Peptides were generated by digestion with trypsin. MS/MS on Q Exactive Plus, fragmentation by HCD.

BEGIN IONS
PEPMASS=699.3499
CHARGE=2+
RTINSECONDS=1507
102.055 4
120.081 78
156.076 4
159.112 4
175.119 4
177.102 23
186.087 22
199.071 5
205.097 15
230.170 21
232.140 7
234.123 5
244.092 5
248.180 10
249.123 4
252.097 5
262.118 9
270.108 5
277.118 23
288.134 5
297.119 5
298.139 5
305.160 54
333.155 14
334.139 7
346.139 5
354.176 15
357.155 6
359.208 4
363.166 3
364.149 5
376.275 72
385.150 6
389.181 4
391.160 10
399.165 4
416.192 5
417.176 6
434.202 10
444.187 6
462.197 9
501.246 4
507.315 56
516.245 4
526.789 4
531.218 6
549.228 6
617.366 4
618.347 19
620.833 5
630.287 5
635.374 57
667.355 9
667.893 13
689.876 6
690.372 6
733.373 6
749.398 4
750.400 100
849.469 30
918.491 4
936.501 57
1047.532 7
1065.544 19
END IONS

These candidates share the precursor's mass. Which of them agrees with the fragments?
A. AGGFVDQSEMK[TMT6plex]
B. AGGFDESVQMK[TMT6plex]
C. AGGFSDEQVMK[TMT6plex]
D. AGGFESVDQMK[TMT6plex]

AGGFESVDQMK[TMT6plex], candidate D. b and y ions matched: 5 for A, 6 for B, 5 for C and 11 for D.

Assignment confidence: very strong
Fragment assignments:
102.055	Imm-E
120.081	Imm-F
177.102	internal GF-CO
186.087	b3
205.097	internal GF
230.170	intact tag
244.092	internal DQ
249.123	internal FE-CO
262.118	internal GGF
277.118	internal FE
305.160	a4
333.155	b4
334.139	internal GFE
346.139	internal FES-H2O
364.149	internal FES
376.275	y1
391.160	internal GGFE
434.202	a5
444.187	b5-H2O
462.197	b5
507.315	y2
531.218	b6-H2O
549.228	b6
617.366	y3-H2O
618.347	y3-NH3
630.287	b7-H2O
635.374	y3
733.373	y4-NH3
750.400	y4
849.469	y5
918.491	y6-H2O
936.501	y6
1047.532	y7-H2O
1065.544	y7